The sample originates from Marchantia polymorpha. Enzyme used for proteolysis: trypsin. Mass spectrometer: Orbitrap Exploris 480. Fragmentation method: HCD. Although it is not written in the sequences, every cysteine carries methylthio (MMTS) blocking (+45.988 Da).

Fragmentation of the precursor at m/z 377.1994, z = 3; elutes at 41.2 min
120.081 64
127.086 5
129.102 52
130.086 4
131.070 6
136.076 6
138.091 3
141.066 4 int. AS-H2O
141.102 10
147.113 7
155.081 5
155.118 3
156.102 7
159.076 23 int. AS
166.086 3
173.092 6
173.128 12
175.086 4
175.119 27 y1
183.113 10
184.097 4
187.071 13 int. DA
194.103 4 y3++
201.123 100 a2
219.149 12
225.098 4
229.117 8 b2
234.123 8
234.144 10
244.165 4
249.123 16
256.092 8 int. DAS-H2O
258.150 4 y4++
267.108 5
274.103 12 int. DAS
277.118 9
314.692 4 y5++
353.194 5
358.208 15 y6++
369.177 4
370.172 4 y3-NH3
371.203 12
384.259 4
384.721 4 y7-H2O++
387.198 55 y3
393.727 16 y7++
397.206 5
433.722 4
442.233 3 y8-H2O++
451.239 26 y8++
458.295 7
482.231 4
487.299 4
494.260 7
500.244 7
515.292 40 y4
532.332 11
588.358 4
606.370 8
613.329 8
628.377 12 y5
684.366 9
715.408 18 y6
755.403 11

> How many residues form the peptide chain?
Residues: 10.

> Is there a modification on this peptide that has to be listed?
Negative.

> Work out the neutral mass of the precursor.
It comes to 1128.576 Da, via (m/z − 1.00728) × 3.

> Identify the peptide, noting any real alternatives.
DLDASIKPDR
Match confidence: 0.99
Competing matches: none close
Likely also present: VFEAALEHSK (3+), giving 147.113 y1, 234.144 y2, 371.203 y3, 500.244 y4, 613.329 y5, 684.366 y6, 755.403 y7